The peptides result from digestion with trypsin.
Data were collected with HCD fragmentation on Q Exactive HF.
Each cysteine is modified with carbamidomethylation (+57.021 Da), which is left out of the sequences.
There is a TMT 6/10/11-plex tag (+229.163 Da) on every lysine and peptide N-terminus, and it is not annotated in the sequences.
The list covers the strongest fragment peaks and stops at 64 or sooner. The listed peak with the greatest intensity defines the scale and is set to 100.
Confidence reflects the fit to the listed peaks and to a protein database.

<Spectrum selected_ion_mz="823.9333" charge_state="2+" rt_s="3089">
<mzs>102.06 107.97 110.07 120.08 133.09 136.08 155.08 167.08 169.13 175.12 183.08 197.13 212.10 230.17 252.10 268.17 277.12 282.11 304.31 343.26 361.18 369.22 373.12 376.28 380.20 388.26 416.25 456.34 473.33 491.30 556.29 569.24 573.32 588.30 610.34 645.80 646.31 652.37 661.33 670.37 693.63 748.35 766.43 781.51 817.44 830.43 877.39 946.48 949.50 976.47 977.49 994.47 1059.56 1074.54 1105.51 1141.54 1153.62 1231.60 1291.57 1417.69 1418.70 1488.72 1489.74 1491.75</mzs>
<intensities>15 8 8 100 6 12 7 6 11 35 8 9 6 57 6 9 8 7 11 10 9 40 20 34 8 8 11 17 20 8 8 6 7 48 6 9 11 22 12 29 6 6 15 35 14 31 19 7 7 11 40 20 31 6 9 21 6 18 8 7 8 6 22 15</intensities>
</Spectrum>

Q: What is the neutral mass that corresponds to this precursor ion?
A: A neutral mass of 1645.852 Da follows from (m/z − 1.00728) × 2.

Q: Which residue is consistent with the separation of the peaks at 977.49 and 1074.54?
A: Taking the difference yields 97.05, in agreement with proline (P), residue mass 97.05.

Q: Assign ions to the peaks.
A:
175.12	y1+
573.32	y5+
670.37	y6+
817.44	y7+
946.48	y8+
1059.56	y9+
1231.60	y11+
416.25	b1+
588.30	b3+
830.43	b5+
977.49	b6+
1074.54	b7+
556.29	y5-NH3+
388.26	a1+
949.50	a6+
102.06	imm E
120.08	imm F
230.17	intact tag

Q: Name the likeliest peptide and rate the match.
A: {"WGDIEFPPPFGR": "firm, 99%"}

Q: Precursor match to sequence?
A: Referenced to the computed m/z of 823.9301, the error is +3.9 ppm.